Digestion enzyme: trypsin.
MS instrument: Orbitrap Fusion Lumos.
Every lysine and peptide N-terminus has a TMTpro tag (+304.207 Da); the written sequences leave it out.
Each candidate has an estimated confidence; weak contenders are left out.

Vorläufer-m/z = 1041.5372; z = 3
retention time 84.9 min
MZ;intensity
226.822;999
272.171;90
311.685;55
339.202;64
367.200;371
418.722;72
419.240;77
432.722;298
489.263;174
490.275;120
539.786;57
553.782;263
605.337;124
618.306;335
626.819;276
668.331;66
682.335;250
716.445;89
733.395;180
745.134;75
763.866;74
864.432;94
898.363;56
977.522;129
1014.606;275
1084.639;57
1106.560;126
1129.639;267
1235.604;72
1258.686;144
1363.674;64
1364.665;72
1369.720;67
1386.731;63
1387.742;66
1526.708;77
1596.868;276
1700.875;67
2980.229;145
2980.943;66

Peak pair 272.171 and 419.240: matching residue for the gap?
For a gap of 147.069, the match is phenylalanine (F), with residue mass 147.068.

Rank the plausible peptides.
YHQMLEEQYPLQEN[+0.9840]GQILLAFPR
How sure: very strong

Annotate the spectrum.
272.171,y2
339.202,int. PLQ
367.200,b3++
419.240,y3
432.722,b4++
489.263,b5++
490.275,y4
553.782,b6++
605.337,b2
618.306,b7++
682.335,b8++
716.445,y6
733.395,b3
763.866,b9++
864.432,b4
977.522,b5
1014.606,y9
1106.560,b6
1129.639,y10
1235.604,b7
1258.686,y11
1363.674,b8
1369.720,y12-NH3
1386.731,y12
1387.742,y12 isotope
1596.868,y14

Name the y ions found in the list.
y2, y3, y4, y6, y9, y10, y11, y12 and y14.